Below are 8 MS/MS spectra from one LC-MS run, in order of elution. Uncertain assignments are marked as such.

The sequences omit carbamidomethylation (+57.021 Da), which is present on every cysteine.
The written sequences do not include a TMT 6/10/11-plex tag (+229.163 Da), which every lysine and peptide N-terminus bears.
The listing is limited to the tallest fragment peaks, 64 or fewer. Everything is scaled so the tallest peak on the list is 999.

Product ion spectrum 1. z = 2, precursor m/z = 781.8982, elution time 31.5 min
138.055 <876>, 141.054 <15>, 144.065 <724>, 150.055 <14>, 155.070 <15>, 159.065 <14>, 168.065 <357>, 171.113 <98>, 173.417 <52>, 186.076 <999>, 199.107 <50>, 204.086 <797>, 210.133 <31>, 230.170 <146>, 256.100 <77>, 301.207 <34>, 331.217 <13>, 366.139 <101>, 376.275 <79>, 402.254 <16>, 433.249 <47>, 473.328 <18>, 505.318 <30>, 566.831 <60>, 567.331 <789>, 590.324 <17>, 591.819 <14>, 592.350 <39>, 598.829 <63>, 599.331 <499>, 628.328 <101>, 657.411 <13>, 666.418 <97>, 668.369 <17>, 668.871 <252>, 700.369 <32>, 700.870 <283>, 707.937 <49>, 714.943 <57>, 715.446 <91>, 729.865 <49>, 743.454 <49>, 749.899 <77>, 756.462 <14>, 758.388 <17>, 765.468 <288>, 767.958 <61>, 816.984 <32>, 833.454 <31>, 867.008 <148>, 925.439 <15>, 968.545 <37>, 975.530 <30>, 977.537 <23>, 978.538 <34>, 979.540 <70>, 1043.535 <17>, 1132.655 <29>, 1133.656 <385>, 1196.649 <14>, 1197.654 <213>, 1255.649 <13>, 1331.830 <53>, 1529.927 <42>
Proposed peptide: ATGM(ox)SEK plus O-linked sugar of composition HexNAc1Hex1 (+365.132 Da), site not determined
Confidence in the match: 90%
Fragment annotation: 138.055 oxonium HexNAc fragment, 144.065 oxonium HexNAc fragment, 168.065 oxonium HexNAc-2H2O, 186.076 oxonium HexNAc-H2O, 204.086 oxonium HexNAc, 230.170 intact tag, 301.207 b1, 366.139 oxonium HexHexNAc, 376.275 y1, 402.254 b2, 505.318 y2, 592.350 y3, 599.331 Y0++, 700.870 Y1++, 749.899 precursor-CH4SO++, 758.388 b6-CH4SO, 833.454 y6-CH4SO, 1197.654 Y0

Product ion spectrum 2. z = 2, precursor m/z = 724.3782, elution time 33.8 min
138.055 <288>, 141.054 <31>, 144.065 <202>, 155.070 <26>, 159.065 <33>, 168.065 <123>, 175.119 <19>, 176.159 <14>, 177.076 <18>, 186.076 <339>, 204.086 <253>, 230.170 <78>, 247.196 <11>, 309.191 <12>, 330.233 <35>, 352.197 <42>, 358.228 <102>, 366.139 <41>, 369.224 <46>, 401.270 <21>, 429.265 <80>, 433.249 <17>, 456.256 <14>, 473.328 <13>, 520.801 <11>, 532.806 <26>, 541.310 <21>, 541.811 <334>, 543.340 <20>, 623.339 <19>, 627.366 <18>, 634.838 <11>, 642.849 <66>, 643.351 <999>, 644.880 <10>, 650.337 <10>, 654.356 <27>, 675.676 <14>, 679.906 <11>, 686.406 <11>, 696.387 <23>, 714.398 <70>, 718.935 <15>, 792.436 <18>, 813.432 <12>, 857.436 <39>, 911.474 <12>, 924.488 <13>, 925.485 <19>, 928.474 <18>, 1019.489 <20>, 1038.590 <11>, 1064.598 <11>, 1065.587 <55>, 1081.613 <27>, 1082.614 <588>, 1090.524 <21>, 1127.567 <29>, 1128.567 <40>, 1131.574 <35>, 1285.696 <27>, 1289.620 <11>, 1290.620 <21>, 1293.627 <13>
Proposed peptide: QAPTSPPR with O-linked sugar of composition HexNAc1Hex1 (+365.132 Da); the site is not settled
Confidence in the match: 90%
Fragment annotation: 138.055 oxonium HexNAc fragment, 144.065 oxonium HexNAc fragment, 168.065 oxonium HexNAc-2H2O, 175.119 y1, 186.076 oxonium HexNAc-H2O, 204.086 oxonium HexNAc, 230.170 intact tag, 330.233 a1, 352.197 y3-NH3, 358.228 b1, 366.139 oxonium HexHexNAc, 369.224 y3, 401.270 a2, 429.265 b2, 456.256 y4, 541.811 Y0++, 627.366 b4, 643.351 Y1++, 654.356 y6, 686.406 a5, 696.387 b5-H2O, 714.398 b5, 1082.614 Y0, 1285.696 Y1

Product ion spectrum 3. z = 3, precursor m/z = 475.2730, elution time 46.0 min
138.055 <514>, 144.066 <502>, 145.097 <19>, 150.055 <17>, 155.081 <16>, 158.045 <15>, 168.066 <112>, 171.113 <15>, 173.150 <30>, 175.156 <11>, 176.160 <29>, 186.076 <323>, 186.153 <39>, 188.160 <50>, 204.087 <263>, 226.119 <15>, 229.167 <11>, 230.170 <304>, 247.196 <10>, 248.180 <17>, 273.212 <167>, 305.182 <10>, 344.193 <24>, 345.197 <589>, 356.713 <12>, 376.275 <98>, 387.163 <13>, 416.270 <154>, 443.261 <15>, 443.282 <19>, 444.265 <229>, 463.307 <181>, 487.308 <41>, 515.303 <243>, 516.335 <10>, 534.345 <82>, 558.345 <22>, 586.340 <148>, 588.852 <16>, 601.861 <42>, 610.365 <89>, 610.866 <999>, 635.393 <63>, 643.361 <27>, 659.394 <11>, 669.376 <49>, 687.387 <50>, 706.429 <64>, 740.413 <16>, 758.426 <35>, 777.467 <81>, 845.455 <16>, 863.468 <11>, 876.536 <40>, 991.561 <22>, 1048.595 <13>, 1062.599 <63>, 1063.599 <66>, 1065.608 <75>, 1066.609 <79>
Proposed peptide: DVAATASK plus O-linked sugar of composition HexNAc1 (+203.079 Da), site not determined
Confidence in the match: 90%
Fragment annotation: 138.055 oxonium HexNAc fragment, 144.066 oxonium HexNAc fragment, 168.066 oxonium HexNAc-2H2O, 171.113 int VA, 186.076 oxonium HexNAc-H2O, 204.087 oxonium HexNAc, 230.170 intact tag, 345.197 b1, 376.275 y1, 416.270 a2, 444.265 b2, 463.307 y2, 487.308 a3, 515.303 b3, 516.335 y3-H2O, 534.345 y3, 558.345 a4, 586.340 b4, 610.866 Y0++, 635.393 y4, 659.394 a5, 669.376 b5-H2O, 687.387 b5, 706.429 y5, 740.413 b6-H2O, 758.426 b6, 777.467 y6, 845.455 b7, 876.536 y7

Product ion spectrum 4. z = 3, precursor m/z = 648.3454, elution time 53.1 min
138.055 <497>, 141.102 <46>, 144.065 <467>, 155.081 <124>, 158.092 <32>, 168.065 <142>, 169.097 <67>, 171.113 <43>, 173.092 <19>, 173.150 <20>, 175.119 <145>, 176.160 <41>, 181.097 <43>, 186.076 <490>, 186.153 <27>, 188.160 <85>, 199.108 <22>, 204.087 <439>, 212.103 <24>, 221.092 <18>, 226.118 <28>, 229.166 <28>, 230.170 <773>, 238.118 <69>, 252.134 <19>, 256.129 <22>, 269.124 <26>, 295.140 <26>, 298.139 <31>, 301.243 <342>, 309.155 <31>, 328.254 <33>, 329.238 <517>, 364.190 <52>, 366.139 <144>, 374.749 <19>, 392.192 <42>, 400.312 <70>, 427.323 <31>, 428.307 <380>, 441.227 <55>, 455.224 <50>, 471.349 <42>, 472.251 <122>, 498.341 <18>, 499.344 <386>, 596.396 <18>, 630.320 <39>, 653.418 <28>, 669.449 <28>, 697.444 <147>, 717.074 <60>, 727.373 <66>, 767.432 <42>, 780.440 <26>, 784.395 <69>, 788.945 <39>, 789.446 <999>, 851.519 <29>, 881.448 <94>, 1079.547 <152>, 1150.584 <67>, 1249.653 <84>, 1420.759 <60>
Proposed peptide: VVAPTPGPGTPAER + O-linked sugar of composition HexNAc1Hex1 (+365.132 Da) (site open)
Confidence in the match: 90%
Fragment annotation: 138.055 oxonium HexNAc fragment, 141.102 int AP-CO, 144.065 oxonium HexNAc fragment, 155.081 int PG, 158.092 y1-NH3, 168.065 oxonium HexNAc-2H2O, 169.097 int AP, 171.113 int VA, 175.119 y1, 181.097 int PT-H2O, 186.076 oxonium HexNAc-H2O, 199.108 int PT, 204.087 oxonium HexNAc, 212.103 int GPG, 230.170 intact tag, 238.118 int TPG-H2O, 252.134 int PGP, 256.129 int TPG, 298.139 int PAE, 301.243 a1, 309.155 int PGPG, 329.238 b1, 364.190 y7++, 366.139 oxonium HexHexNAc, 400.312 a2, 428.307 b2, 441.227 y9++, 455.224 y4-NH3, 471.349 a3, 472.251 y4, 499.344 b3, 596.396 b4, 630.320 y6, 669.449 a5, 697.444 b5, 727.373 y7, 784.395 y8, 789.446 Y0++, 851.519 b7, 881.448 y9, 1079.547 y11, 1150.584 y12, 1249.653 y13

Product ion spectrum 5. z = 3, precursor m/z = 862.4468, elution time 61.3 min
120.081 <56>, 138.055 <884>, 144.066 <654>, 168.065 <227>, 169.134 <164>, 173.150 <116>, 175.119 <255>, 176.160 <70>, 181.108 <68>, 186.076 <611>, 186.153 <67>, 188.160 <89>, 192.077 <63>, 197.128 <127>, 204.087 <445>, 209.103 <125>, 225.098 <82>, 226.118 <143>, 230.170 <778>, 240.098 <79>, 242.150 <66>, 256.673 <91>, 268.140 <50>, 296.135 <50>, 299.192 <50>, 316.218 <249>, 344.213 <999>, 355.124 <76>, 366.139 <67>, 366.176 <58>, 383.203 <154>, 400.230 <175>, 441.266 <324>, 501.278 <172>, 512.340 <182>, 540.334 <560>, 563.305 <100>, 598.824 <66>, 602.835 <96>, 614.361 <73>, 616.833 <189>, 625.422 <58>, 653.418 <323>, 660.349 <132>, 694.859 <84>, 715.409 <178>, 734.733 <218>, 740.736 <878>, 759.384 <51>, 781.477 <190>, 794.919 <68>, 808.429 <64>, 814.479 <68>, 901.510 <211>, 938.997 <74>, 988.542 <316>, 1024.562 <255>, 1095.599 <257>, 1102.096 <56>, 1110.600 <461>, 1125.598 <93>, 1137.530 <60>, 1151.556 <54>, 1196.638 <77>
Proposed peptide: NPVLQQDAHSSVTITPQR plus O-linked sugar of composition HexNAc1Hex1 (+365.132 Da), site not determined
Confidence in the match: 90%
Fragment annotation: 138.055 oxonium HexNAc fragment, 144.066 oxonium HexNAc fragment, 168.065 oxonium HexNAc-2H2O, 169.134 int PV-CO, 175.119 y1, 181.108 int AH-CO, 186.076 oxonium HexNAc-H2O, 197.128 int PV, 204.087 oxonium HexNAc, 209.103 int AH, 225.098 int HS, 226.118 int PQ, 230.170 intact tag, 242.150 int LQ, 296.135 int AHS, 316.218 a1, 344.213 b1, 366.139 oxonium HexHexNAc, 383.203 y3-NH3, 400.230 y3, 441.266 b2, 501.278 y4, 512.340 a3, 540.334 b3, 563.305 y10++, 598.824 y11++, 614.361 y5, 616.833 b9++, 625.422 a4, 653.418 b4, 660.349 b10++, 694.859 b11-H2O++, 715.409 y6, 740.736 Y0+++, 781.477 b5, 794.919 b13-H2O++, 808.429 Y1+++, 814.479 y7, 901.510 y8, 938.997 y17++, 988.542 y9, 1024.562 b7, 1095.599 b8, 1110.600 Y0++, 1125.598 y10, 1196.638 y11

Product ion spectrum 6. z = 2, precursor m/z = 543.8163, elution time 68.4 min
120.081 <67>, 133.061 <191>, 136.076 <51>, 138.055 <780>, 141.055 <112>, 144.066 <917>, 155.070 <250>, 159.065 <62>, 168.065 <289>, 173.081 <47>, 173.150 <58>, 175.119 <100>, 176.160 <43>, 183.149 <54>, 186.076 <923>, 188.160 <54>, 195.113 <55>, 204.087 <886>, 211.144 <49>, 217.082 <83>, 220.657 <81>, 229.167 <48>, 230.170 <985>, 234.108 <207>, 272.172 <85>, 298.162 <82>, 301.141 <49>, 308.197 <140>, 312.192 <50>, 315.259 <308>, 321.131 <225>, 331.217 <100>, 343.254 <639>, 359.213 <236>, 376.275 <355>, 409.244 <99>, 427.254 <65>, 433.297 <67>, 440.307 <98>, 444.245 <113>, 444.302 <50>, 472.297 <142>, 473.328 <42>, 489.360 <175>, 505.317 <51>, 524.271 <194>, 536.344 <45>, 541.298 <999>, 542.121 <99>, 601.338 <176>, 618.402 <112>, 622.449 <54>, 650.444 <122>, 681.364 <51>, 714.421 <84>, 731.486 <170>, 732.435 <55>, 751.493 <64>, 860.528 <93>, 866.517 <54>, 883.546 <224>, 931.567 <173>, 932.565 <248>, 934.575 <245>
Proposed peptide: unassigned

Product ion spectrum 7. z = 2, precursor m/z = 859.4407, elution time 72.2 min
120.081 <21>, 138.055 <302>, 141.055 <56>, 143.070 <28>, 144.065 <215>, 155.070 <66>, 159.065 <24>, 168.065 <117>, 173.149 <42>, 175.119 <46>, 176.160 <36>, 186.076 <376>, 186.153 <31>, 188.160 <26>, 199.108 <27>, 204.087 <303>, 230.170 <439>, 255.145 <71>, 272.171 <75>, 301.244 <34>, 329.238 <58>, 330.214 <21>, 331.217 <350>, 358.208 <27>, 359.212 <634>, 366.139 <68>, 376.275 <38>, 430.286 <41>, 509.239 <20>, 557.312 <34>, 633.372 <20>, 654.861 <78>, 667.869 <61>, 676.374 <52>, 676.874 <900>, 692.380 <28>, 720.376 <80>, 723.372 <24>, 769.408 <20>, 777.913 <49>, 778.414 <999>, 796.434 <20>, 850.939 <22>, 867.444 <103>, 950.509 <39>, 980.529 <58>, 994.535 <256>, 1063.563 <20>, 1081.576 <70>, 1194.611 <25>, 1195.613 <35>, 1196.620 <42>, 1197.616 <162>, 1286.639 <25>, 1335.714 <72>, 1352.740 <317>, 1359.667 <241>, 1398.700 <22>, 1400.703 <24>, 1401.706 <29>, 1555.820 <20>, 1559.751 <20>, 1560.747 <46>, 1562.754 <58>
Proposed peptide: EPTYFLTPR and O-linked sugar of composition HexNAc1Hex1 (+365.132 Da), position not fixed by the fragments
Confidence in the match: 90%
Fragment annotation: 120.081 imm(F), 138.055 oxonium HexNAc fragment, 144.065 oxonium HexNAc fragment, 168.065 oxonium HexNAc-2H2O, 175.119 y1, 186.076 oxonium HexNAc-H2O, 199.108 int PT, 204.087 oxonium HexNAc, 230.170 intact tag, 255.145 y2-NH3, 272.171 y2, 331.217 a1, 359.212 b1, 366.139 oxonium HexHexNAc, 509.239 int PTYF, 557.312 b3, 633.372 y5, 676.874 Y0++, 692.380 a4, 720.376 b4, 723.372 int PTYFLT, 796.434 y6, 867.444 b5, 980.529 b6, 994.535 y8, 1063.563 b7-H2O, 1081.576 b7, 1352.740 Y0, 1555.820 Y1

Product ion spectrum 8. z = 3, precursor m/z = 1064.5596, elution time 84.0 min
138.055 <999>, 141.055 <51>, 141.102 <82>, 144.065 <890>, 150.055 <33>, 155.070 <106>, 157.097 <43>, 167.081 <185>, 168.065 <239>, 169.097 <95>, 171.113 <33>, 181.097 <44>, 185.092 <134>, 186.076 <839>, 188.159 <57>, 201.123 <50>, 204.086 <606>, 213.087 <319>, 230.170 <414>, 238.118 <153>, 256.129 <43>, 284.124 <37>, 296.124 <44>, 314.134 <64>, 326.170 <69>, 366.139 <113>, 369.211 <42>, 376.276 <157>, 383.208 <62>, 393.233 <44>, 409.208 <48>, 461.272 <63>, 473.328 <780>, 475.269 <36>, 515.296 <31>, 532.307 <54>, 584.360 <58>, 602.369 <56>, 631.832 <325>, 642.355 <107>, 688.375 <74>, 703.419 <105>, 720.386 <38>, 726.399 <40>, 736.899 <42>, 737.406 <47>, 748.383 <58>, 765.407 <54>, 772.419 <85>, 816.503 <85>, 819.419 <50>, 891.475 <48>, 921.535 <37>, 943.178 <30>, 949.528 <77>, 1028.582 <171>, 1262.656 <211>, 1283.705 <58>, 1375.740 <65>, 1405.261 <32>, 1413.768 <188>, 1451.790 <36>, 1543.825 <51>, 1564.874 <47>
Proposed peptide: YRSEALPTDLPAPSAPDLTEPK, carrying O-linked sugar of composition HexNAc1Hex1 (+365.132 Da) at an undetermined site
Confidence in the match: 90%
Fragment annotation: 138.055 oxonium HexNAc fragment, 141.102 int PA-CO, 144.065 oxonium HexNAc fragment, 157.097 int PS-CO, 167.081 int PS-H2O, 168.065 oxonium HexNAc-2H2O, 169.097 int PA, 185.092 int PS, 186.076 oxonium HexNAc-H2O, 204.086 oxonium HexNAc, 213.087 int PD, 230.170 intact tag, 238.118 int APS-H2O, 256.129 int APS, 284.124 int APD, 296.124 int PTD-H2O, 314.134 int PTD, 326.170 int DLP, 366.139 oxonium HexHexNAc, 376.276 y1, 383.208 b4++, 393.233 b1, 473.328 y2, 475.269 b6++, 532.307 b2-NH3, 584.360 y3-H2O, 602.369 y3, 631.832 b9++, 642.355 y10++, 688.375 b10++, 703.419 y4, 726.399 y12++, 736.899 b11++, 737.406 b11++ isotope, 748.383 b4-NH3, 765.407 b4, 772.419 b12++, 816.503 y5, 819.419 b5-NH3, 921.535 a6, 949.528 b6, 1028.582 y7, 1262.656 b9, 1283.705 y10, 1375.740 b10, 1413.768 Y0++, 1451.790 y12, 1543.825 b12, 1564.874 y13

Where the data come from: The sample was prepared from Homo sapiens. The study asks which biological pathways depend on each of the three main O-glycan initiating enzymes (GalNAc-T1, T2, T3) in keratinocytes. Isogenic HaCaT knockout lines were compared with wild type using transcriptomics, phosphoproteomics and differential O-glycoproteomics. These runs are high pH fractions of one TMT10plex-labelled mix of wild type and knockout clones, enriched for O-glycopeptides by Jacalin lectin. Protease: trypsin.